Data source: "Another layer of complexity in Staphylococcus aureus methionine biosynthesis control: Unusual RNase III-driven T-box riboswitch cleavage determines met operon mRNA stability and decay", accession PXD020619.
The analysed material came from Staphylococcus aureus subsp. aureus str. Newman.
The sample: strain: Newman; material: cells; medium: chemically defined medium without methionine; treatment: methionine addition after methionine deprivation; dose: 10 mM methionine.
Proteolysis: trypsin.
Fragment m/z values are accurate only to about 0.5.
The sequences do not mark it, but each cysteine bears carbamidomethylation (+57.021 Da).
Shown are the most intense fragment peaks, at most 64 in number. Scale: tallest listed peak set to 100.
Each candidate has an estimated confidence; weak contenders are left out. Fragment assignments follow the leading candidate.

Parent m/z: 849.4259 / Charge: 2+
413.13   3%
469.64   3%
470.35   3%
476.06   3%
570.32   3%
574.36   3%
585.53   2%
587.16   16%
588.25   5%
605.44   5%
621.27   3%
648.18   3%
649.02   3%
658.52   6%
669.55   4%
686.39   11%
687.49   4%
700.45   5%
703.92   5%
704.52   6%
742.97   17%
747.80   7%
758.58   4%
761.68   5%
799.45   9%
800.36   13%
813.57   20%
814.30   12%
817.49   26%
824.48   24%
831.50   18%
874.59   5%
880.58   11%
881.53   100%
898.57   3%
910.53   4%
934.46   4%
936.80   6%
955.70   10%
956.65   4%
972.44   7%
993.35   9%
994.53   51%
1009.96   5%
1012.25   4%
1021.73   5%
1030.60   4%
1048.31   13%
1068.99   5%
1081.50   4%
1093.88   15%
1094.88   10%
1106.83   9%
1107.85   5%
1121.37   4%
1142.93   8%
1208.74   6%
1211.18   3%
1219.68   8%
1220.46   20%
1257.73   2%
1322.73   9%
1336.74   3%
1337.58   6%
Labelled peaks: y7 = 824.48; y8 +G = 881.53; y9 +L = 994.53; y11 +DV = 1208.74; y12 +N = 1322.73; b6 = 704.52; b7 +L = 817.49; b8 +G = 874.59; b5-H2O = 587.16; b6-H2O = 686.39; b7-H2O = 799.45; b7-NH3 = 800.36; b10-H2O = 1081.50
Best match: EFVNDVLGPQDDITK(+8)
Estimated confidence: fairly high
Competing matches: none found
PTMs: a heavy SILAC label on K15; Chemical formula: C68[13C]6H116N16[15N]2O27; Theoretical neutral mass: 1696.8399 Da; Share of listed intensity explained: 46%; Bond coverage: 5 of 14; Organism: Staphylococcus aureus; Stretches of unproven order: E1-V3, D5-V6, P9-K15